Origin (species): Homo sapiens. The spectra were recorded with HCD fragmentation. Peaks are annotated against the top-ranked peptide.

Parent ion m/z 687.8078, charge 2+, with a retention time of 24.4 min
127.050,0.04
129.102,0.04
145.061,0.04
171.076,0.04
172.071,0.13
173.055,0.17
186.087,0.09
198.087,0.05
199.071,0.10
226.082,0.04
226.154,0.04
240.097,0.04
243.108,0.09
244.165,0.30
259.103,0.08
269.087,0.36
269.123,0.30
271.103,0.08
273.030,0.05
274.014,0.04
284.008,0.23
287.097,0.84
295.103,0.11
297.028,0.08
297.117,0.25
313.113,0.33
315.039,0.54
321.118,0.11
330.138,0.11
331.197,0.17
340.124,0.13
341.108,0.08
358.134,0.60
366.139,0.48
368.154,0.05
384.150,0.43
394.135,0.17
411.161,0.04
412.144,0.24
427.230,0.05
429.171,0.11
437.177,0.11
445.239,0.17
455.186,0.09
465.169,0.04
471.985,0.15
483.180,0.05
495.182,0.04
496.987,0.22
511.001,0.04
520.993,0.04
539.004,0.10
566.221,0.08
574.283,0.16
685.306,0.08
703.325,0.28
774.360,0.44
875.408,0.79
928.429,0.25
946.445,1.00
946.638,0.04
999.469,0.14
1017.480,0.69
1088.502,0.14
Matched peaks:
- y2 +PK, 244.17
- y3 +S, 331.20
- y4 +N, 445.24
- y5 +E, 574.28
- y6 +E, 703.33
- y7 +A, 774.36
- y8 +T, 875.41
- y9 +A, 946.45
- y10 +A, 1017.48
- b2 +N(deam)G, 173.06
- b3 +N, 287.10
- b4 +A, 358.13
- b5 +A, 429.17
- y1-H2O, 129.10
- y2-H2O, 226.15
- y4-H2O, 427.23
- y9-H2O, 928.43
- y10-H2O, 999.47
- b3-H2O, 269.09
- b4-H2O, 340.12
- b4-NH3, 341.11
- b5-H2O, 411.16
- b5-NH3, 412.14
- b6-NH3, 483.18
- a2, 145.06
- a3, 259.10
- a4, 330.14
- internal GN, 172.07
- internal NA, 186.09
- internal GNA, 243.11
Possible sequences: {"N(deam)GNAAATAEENSPK": "65%", "NGN(deam)AAATAEENSPK": "35%"}
From protein: Porphobilinogen deaminase (HMBS, P08397) | Taxon: Homo sapiens